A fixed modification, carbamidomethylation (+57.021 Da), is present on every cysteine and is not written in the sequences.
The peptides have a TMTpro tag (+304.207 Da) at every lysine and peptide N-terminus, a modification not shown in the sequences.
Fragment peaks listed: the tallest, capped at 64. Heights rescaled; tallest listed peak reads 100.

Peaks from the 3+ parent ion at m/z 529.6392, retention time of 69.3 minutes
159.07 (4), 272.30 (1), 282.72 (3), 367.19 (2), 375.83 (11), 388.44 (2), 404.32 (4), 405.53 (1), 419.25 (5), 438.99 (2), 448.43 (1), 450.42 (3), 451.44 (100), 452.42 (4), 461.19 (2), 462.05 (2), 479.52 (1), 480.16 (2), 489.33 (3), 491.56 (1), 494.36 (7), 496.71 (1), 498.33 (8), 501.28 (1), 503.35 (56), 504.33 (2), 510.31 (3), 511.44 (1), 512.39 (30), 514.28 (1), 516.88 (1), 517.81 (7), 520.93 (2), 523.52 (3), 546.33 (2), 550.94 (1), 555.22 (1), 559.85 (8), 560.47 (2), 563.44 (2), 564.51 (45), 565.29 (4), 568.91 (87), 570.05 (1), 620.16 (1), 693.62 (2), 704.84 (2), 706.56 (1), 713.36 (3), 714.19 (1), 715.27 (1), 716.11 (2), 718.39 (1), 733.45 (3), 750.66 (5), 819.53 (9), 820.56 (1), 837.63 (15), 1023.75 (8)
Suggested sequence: VSSDGSWLK [0.99]
Modifications: only the fixed ones
Elemental formula: C59[13C]14H117N13[15N]4O21
Share of listed intensity explained: 78%
Bond coverage: 3 of 8
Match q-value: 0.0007
Protein match: Ras GTPase-activating-like protein IQGAP2 (IQGAP2, Q13576)
Organism: Homo sapiens
Neutral mass: 1585.896 Da
What each peak is:
- 159.07: immonium W
- 375.83: b5(2+) or y3(2+)
- 404.32: b1
- 451.44: y1
- 452.42: y1 13C
- 503.35: b7-18(2+)
- 512.39: b7(2+)
- 559.85: b8-18(2+)
- 564.51: y2
- 568.91: b8(2+)
- 819.53: b6-18
- 820.56: b6-18 13C
- 837.63: y4 or b6
- 1023.75: b7

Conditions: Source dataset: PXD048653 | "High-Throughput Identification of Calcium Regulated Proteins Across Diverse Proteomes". The sample was obtained from Homo sapiens. The sample: strain: HEK293T; material: cell lysate, soluble fraction after heating; treatment: thermal gradient 42-62 °C (PISA). enzyme=trypsin. Instrument used: Orbitrap Eclipse. Fragmentation used: CID. Expect fragment mass errors of up to 0.5 m/z.